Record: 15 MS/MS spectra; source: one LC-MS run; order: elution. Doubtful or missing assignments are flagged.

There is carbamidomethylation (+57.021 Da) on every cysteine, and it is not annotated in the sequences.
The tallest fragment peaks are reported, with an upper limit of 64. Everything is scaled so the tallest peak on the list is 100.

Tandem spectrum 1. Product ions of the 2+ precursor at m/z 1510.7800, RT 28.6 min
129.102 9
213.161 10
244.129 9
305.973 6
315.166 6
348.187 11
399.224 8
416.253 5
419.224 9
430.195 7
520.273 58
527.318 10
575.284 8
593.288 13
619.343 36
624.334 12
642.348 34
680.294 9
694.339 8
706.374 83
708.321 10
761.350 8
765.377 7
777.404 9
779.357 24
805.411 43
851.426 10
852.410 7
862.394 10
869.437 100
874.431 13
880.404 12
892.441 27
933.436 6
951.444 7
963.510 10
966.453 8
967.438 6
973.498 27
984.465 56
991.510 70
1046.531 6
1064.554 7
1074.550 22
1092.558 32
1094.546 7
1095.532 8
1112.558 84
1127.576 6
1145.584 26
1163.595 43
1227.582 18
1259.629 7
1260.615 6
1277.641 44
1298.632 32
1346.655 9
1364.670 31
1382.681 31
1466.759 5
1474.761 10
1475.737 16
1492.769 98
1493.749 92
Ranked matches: {"NQLLLEFSFWNEPVPRSGPNIYELR selected as M+2": "40%", "something unlisted": "60%"}
Identified fragments:
1092.558	b9
1163.595	b20^2
805.411	y14-NH3^2
1145.584	y19-H2O^2
1074.550	b9-H2O

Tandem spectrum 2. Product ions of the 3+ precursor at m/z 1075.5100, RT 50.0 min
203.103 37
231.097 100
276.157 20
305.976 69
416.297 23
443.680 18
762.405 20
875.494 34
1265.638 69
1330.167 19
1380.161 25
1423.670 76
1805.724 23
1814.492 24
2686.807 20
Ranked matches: {"TEFSTQ[+0.9840]EEEQLRAQGSTDYFLSSGDKIR selected as M+1": "20%", "TEFSTQEEEQLRAQ[+0.9840]GSTDYFLSSGDKIR selected as M+1": "20%", "TEFSTQEEEQ[+0.9840]LRAQGSTDYFLSSGDKIR selected as M+1": "20%", "something unlisted": "40%"}
Identified fragments, assuming the first:
416.297	y3 +KIR
762.405	y7
875.494	y8 +L
1380.161	y24^2
1423.670	y25^2 +S
231.097	b2 +TE
203.103	a2

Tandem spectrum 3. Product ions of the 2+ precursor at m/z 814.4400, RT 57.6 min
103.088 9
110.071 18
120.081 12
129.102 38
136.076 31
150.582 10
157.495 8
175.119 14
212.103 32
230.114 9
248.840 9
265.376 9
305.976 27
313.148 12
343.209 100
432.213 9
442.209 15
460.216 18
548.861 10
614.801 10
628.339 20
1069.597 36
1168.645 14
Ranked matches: {"[+26.0157]-ANTFVAELKGLDPAR": "85%", "something unlisted": "15%"}
Identified fragments:
175.119	y1 +R
343.209	y3 +PA
628.339	y6 +GLD
1069.597	y10
1168.645	y11 +V
212.103	b2 +[+26.0157]-AN
313.148	b3 +T
460.216	b4 +F
442.209	b4-H2O
120.081	imm. F

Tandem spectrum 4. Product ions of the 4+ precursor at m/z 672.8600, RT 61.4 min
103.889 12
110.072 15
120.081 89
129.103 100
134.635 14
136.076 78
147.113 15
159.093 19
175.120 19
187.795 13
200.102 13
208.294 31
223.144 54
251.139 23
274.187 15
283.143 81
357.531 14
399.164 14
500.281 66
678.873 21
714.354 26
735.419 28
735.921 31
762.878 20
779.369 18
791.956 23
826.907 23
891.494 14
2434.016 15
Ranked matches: {"IKVSNTLESRLDLIAQQM[+15.9949]MPEVR selected as M+1": "50%", "IKVSNTLESRLDLIAQQMM[+15.9949]PEVR selected as M+1": "30%", "something unlisted": "20%"}
Localization is not certain.
Identified fragments, assuming the first:
175.120	y1 +R
274.187	y2 +V
500.281	y4 +PE
678.873	b12^2
735.419	b13^2 +L
791.956	b14^2 +I
891.494	b16^2 +AQ
714.354	y6-CH4SO
735.921	b13^2 iso1

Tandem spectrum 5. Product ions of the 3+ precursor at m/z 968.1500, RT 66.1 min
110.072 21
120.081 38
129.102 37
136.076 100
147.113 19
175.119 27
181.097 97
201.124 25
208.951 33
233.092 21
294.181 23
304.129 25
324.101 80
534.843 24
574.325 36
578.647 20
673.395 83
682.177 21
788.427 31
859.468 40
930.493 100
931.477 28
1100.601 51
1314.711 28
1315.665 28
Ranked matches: {"YCAQDAFFQVKEVDVGLAADVGTLQR selected as M+2": "85%", "something unlisted": "15%"}
Identified fragments:
175.119	y1 +R
574.325	y5
673.395	y6 +V
788.427	y7 +D
859.468	y8 +A
930.493	y9 +A
1100.601	y11 +GL
1314.711	y13 +DV
324.101	b2 +YC
120.081	imm. F
136.076	imm. Y

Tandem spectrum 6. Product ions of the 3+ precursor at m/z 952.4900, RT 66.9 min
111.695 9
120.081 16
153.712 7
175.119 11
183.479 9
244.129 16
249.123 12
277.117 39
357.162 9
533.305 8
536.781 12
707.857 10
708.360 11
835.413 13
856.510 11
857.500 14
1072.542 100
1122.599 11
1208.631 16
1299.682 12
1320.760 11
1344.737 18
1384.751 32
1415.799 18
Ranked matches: {"FEVGDIM[+15.9949]LIRDHINLPGFSGQNPLR selected as M+1": "60%", "something unlisted": "40%"}
Identified fragments:
175.119	y1 +R
1072.542	y10
536.781	y10^2
1299.682	y12 +NL
277.117	b2 +FE
835.413	b14^2
249.123	a2
120.081	imm. F

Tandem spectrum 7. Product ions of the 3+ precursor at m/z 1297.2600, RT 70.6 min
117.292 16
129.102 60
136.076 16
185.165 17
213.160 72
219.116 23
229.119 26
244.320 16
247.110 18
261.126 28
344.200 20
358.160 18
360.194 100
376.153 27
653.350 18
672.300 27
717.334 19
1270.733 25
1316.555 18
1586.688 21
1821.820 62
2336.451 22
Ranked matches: {"VLM[+15.9949]VEEPSMNLEWLYGCPPPYHTFEEPVYMKS selected as M+1": "60%", "something unlisted": "40%"}
Identified fragments:
1821.820	y15
1586.688	y26^2
213.160	b2 +VL
360.194	b3 +M[+15.9949]
717.334	b6 +VEE
185.165	a2
136.076	imm. Y

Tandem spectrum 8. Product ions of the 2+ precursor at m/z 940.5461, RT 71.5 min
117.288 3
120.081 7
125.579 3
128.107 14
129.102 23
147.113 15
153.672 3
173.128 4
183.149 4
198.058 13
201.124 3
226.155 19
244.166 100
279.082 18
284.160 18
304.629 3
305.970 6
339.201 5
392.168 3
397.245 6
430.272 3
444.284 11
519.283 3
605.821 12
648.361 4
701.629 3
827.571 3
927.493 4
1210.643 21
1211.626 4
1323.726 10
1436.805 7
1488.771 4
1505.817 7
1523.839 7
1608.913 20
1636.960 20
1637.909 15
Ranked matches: {"[+42.0106]-LQILSLRDNDLISLPK": "85%", "something unlisted": "15%"}
Identified fragments:
147.113	y1 +K
244.166	y2 +P
444.284	y4 +SL
284.160	b2 +[+42.0106]-LQ
397.245	b3 +I
1210.643	b10
605.821	b10^2
1323.726	b11 +L
1436.805	b12 +I
1523.839	b13 +S
129.102	y1-H2O
226.155	y2-H2O
128.107	a1
173.128	int LS-CO
201.124	int LS

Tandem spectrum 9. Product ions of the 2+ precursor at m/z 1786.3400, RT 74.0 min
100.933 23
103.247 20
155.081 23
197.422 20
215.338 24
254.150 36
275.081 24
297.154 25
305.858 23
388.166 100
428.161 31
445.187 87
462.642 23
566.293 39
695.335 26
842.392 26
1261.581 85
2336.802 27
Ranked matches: {"INCVAPGVIYSQTAVENYGSWGQSFFEGSFQK selected as M+1": "55%", "something unlisted": "45%"}
Identified fragments:
566.293	y5
695.335	y6 +E
1261.581	y11
388.166	b3 +INC
155.081	int PG
254.150	int PGV
275.081	int NC
445.187	int NCVA

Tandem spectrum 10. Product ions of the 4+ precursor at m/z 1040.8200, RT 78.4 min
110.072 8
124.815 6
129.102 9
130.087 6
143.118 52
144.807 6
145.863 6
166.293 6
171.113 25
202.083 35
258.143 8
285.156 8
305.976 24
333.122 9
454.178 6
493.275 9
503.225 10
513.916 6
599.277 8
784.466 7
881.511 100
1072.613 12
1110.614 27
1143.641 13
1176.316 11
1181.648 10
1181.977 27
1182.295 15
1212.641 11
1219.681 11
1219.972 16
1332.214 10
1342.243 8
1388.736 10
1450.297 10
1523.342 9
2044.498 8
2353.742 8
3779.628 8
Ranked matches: {"GISNMLDVNGLFTLSHITQLVLSHNKLTMVPPNIAELK selected as M+2": "30%", "GISNMLDVN[+0.9840]GLFTLSHITQLVLSHNKLTMVPPNIAELK selected as M+1": "20%", "GISNMLDVNGLFTLSHITQLVLSHN[+0.9840]KLTMVPPNIAELK selected as M+1": "5%", "something unlisted": "45%"}
Deamidation and a 13C precursor both add about 1 Da.
Identified fragments, assuming the first:
784.466	y7
881.511	y8 +P
1342.243	y24^2
1181.648	y32^3
171.113	b2 +GI
258.143	b3 +S
503.225	b5 +NM
129.102	y1-H2O
130.087	y1-NH3
599.277	b6-NH3
143.118	a2
202.083	int SN
285.156	int NGL
333.122	int SNM
493.275	int PPNIA
110.072	imm. H
1181.977	y32^3 iso1

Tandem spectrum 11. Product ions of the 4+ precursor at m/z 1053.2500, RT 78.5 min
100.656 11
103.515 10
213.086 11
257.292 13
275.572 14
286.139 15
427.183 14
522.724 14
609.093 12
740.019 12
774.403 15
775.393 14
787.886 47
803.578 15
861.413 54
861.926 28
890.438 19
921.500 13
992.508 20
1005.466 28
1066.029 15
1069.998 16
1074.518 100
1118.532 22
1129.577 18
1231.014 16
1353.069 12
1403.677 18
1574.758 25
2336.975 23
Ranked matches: {"KMTVMEAVDLLDGLVDESDPDVDFPNSFHAFQTAEGIR selected as M+1": "60%", "something unlisted": "40%"}
Identified fragments:
774.403	y7
992.508	y9 +AF
1129.577	y10 +H
1574.758	y14
787.886	y14^2
861.413	y15^2 +F
1074.518	y19^2
890.438	b8
1005.466	b9 +D
1118.532	b10 +L
1403.677	b13 +LDG
213.086	int DP
286.139	int AVD

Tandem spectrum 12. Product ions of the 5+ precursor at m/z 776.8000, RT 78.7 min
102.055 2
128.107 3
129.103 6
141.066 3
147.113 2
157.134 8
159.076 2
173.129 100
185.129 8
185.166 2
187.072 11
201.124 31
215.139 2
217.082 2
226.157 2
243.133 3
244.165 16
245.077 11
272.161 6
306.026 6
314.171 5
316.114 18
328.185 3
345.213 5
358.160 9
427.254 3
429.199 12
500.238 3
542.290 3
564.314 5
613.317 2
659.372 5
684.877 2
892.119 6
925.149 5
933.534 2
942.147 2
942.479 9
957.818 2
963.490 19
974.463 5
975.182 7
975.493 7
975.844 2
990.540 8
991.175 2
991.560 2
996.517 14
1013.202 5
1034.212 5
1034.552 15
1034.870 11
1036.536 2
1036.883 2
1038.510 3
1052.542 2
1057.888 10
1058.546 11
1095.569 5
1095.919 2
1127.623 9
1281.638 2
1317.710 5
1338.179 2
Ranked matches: {"GEEIIHKYNLPPDLPQFIQAKVNAYNISENMYK selected as M+3": "35%", "GEEIIHKYNLPPDLPQFIQAKVN[+0.9840]AYNISENMYK selected as M+2": "5%", "GEEIIHKYNLPPDLPQFIQAKVNAYNISEN[+0.9840]MYK selected as M+2": "5%", "GEEIIHKYNLPPDLPQFIQAKVNAYN[+0.9840]ISENMYK selected as M+2": "5%", "something unlisted": "50%"}
Deamidation and a 13C precursor both add about 1 Da.
Identified fragments, assuming the first:
147.113	y1 +K
187.072	b2 +GE
316.114	b3 +E
429.199	b4 +I
996.517	b17^2
129.103	y1-H2O
159.076	a2
102.055	imm. E

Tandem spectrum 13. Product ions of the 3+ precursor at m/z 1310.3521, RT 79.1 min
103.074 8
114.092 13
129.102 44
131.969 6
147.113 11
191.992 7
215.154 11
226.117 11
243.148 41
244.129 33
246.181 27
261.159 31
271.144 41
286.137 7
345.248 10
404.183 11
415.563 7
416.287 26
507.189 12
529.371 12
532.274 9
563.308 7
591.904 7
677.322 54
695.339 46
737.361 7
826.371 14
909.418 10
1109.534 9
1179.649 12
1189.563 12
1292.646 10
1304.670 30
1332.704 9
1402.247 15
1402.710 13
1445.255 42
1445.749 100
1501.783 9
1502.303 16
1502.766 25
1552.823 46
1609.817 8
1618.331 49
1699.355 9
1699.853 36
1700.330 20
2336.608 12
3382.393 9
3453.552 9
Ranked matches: {"[+42.0106]-VFDKYMTISGFQIEETIDRETSGNLEQLLLAVVK": "40%", "something unlisted": "60%"}
Identified fragments:
147.113	y1 +K
246.181	y2 +V
345.248	y3 +V
416.287	y4 +A
529.371	y5 +L
1445.255	y26^2
1501.783	y27^2 +I
1699.355	y30^2 +YMT
404.183	b3 +[+42.0106]-VFD
532.274	b4 +K
695.339	b5 +Y
826.371	b6 +M
129.102	y1-H2O
271.144	b2-H2O
677.322	b5-H2O
909.418	b7-H2O
1109.534	b9-H2O
114.092	a1
261.159	a2
1304.670	prec-NH3^3
244.129	int DK
1445.749	y26^2 iso1
1699.853	y30^2 iso1

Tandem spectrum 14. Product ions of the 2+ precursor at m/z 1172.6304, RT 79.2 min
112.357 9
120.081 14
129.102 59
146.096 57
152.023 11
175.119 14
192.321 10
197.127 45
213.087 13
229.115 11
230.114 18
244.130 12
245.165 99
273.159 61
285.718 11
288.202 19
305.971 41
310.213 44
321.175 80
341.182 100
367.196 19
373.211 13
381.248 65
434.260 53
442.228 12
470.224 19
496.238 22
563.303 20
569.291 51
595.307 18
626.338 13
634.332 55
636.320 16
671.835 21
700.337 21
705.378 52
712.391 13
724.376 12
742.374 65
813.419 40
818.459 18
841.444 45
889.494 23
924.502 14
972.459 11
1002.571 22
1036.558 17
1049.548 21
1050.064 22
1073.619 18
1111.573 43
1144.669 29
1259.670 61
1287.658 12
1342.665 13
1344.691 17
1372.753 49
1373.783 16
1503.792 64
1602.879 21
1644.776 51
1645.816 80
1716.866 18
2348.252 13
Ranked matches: {"[+26.0157]-VFPDKEVMLDAALALAAEISSK": "85%", "something unlisted": "15%"}
Identified fragments:
321.175	y3 +SSK
434.260	y4 +I
563.303	y5 +E
634.332	y6 +A
705.378	y7 +A
818.459	y8 +L
889.494	y9 +A
1002.571	y10 +L
1073.619	y11 +A
1144.669	y12 +A
1259.670	y13 +D
1372.753	y14 +L
1503.792	y15 +M
1602.879	y16 +V
1036.558	y20^2
273.159	b2 +[+26.0157]-VF
742.374	b6
841.444	b7 +V
636.320	b11^2
1342.665	b12 +A
671.835	b12^2
129.102	y1-H2O
724.376	b6-H2O
245.165	a2
213.087	int PD
229.115	int EV
244.130	int DK
341.182	int PDK
470.224	int PDKE
569.291	int PDKEV
120.081	imm. F

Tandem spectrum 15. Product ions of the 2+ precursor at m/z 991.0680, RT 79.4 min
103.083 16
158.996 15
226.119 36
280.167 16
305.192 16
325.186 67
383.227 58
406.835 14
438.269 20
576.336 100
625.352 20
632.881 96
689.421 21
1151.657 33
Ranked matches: {"[+26.0157]-QAVITKELIEIISGAAALD": "40%", "something unlisted": "60%"}
Identified fragments:
226.119	b2 +[+26.0157]-QA
325.186	b3 +V
438.269	b4 +I
1151.657	b10
576.336	b10^2
632.881	b11^2 +I
689.421	b12^2 +I

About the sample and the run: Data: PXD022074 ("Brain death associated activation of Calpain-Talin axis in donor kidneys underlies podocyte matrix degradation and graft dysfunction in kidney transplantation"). Sample source (organism): Homo sapiens. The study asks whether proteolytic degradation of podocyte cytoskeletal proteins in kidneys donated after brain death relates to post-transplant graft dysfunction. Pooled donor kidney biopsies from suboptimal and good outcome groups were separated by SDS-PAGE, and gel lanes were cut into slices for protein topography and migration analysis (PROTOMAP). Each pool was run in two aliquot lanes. Sample conditions: run type: fraction series; material: kidney cortex biopsy, pooled; fraction: gel slice 17. Digestion protease: trypsin. The instrument used was Q Exactive HF.